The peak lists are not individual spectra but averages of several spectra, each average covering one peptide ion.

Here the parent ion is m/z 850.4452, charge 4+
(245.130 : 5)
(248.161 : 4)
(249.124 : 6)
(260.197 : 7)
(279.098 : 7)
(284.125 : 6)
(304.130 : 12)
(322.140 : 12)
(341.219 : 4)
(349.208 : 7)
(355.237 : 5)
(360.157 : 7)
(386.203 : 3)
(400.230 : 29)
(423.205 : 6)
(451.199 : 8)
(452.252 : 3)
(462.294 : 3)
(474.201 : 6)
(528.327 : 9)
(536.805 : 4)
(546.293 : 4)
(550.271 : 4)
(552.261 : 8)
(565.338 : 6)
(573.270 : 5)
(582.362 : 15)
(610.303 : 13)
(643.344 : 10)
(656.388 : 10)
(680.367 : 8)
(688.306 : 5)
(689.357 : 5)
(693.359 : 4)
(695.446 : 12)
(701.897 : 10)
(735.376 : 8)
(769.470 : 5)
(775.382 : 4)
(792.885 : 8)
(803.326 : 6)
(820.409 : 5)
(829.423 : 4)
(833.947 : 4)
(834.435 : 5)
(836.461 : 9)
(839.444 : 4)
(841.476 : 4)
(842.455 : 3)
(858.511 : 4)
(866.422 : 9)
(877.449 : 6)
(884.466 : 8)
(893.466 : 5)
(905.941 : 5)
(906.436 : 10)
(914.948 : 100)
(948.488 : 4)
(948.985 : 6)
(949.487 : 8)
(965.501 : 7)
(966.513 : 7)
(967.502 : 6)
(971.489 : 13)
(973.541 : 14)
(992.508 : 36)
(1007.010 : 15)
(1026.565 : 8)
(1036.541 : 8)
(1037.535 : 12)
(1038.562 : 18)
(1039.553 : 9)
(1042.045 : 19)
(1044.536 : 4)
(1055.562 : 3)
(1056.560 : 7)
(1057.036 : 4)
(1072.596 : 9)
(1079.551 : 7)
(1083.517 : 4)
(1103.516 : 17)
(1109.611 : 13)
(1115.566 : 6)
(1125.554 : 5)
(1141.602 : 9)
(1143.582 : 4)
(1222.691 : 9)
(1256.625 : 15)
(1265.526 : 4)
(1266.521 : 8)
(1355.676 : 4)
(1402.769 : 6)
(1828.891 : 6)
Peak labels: 400.230 (y3 +PQR), 528.327 (y4 +K), 656.388 (y5 +Q), 769.470 (y6 +I), 1026.565 (y8 +EQ), 1141.602 (y9 +D), 1256.625 (y10 +D), 735.376 (y12^2+ +NV), 792.885 (y13^2+ +D), 866.422 (y14^2+ +F), 1828.891 (y15 +P), 914.948 (y15^2+), 610.303 (y15^3+), 971.489 (y16^2+ +I), 1007.010 (y17^2+ +A), 355.237 (b3 +LIQ), 582.362 (b5 +NL), 695.446 (b6 +L), 858.511 (b7 +Y), 973.541 (b8 +D), 1072.596 (b9 +V), 905.941 (y15-H2O^2+), 906.436 (y15-NH3^2+), 452.252 (b4-NH3), 565.338 (b5-NH3), 841.476 (b7-NH3), 245.130 (internal-PF), 279.098 (internal-YD), 341.219 (internal-NLL), 360.157 (internal-PFD), 386.203 (internal-SQVA), 474.201 (internal-PFDN), 573.270 (internal-PFDNV), 688.306 (internal-PFDNVD)
Proposed sequence: LIQNLLYDVSQVAIPFDNVDDEQIQKPQR
Reliability: 99%
Modified residues: none
Bonds covered: 19 of 28
From protein: Magnesium-transporting ATPase, P-type 1 (mgtA, P0ABB8)
Species: Escherichia coli

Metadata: The sample under study is from Escherichia coli. The data were collected using HCD fragmentation.